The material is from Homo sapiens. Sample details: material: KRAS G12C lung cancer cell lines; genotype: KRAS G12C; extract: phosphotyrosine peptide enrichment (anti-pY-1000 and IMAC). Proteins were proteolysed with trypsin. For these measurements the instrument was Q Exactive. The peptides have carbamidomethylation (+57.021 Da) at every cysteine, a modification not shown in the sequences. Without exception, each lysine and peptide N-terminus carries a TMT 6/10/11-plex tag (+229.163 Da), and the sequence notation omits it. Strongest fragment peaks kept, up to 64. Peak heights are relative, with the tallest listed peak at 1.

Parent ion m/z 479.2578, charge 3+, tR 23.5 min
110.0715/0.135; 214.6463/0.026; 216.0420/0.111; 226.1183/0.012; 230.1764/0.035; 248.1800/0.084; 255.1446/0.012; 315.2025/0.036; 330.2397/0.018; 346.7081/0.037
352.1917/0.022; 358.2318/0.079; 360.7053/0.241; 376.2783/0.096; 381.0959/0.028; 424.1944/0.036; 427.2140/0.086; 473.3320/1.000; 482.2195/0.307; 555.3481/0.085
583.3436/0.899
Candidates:
1) GAPQHY(+79.97)PK (0.95)
PTMs: phosphorylation on Y6
Molecular formula: C57[13C]8H101N14[15N]2O18P
Calculated mass: 1434.7426 Da
Bond coverage: 5 of 7
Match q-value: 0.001
Organism: Homo sapiens
Observed mass: 1434.752 Da
Residues whose order the peaks leave open: G1-A2, P3-Q4
Annotated peaks: {"imm. H": 110.07, "imm. Y(ph)": 216.04, "int(PQ)": 226.12, "a2": 330.24, "b5-NH3(2+)": 352.19, "b2": 358.23, "b5(2+)": 360.71, "y1": 376.28, "int(HY(+79.97))": 381.10, "y4(2+)": 427.21, "y2": 473.33, "b6(2+)": 482.22, "a4": 555.35, "b4": 583.34}